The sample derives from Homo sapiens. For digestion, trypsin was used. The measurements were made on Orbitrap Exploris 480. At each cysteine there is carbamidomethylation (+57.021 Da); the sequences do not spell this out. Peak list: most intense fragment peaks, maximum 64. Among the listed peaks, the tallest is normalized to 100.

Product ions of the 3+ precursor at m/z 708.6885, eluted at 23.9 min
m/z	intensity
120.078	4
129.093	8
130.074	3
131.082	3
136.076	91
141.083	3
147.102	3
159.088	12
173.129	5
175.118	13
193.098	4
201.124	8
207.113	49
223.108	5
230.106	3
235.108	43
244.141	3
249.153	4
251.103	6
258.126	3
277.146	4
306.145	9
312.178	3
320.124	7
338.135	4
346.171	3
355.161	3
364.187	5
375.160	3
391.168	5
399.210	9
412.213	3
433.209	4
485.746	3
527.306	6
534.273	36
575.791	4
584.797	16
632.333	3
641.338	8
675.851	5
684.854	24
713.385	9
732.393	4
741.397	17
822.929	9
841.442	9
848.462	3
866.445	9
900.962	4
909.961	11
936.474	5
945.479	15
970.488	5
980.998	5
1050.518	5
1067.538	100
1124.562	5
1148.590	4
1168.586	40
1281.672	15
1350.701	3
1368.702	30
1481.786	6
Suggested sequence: YAASSYLSLTPEQWKSHR (0.99)
Modified residues: none
Formula: C96H142N26O29
Monoisotopic mass: 2123.0436 Da
Explained intensity: 88%
Order taken from the database: none
Peaks accounted for: 136.076 -> immonium Y, 173.129 -> int LS-CO, 175.118 -> y1+, 201.124 -> int LS, 207.113 -> a2+, 223.108 -> int SY-CO, 235.108 -> b2+, 251.103 -> int SY, 306.145 -> b3+, 312.178 -> y2+, 320.124 -> int SSY-H2O, 338.135 -> int SSY, 355.161 -> int PEQ, 364.187 -> int SYL, 399.210 -> y3+, 485.746 -> y7++, 527.306 -> y4+, 534.273 -> y8++, 575.791 -> y9-H2O++, 584.797 -> y9++, 632.333 -> y10-H2O++, 641.338 -> y10++, 675.851 -> y11-H2O++, 684.854 -> y11++, 713.385 -> y5+, 732.393 -> y12-H2O++, 741.397 -> y12++, 822.929 -> y13++, 841.442 -> y6+, 866.445 -> y14++, 900.962 -> y15-H2O++, 909.961 -> y15++, 936.474 -> y16-H2O++, 945.479 -> y16++, 970.488 -> y7+, 980.998 -> y17++, 1050.518 -> y8-NH3+, 1067.538 -> y8+, 1168.586 -> y9+, 1281.672 -> y10+, 1350.701 -> y11-H2O+, 1368.702 -> y11+, 1481.786 -> y12+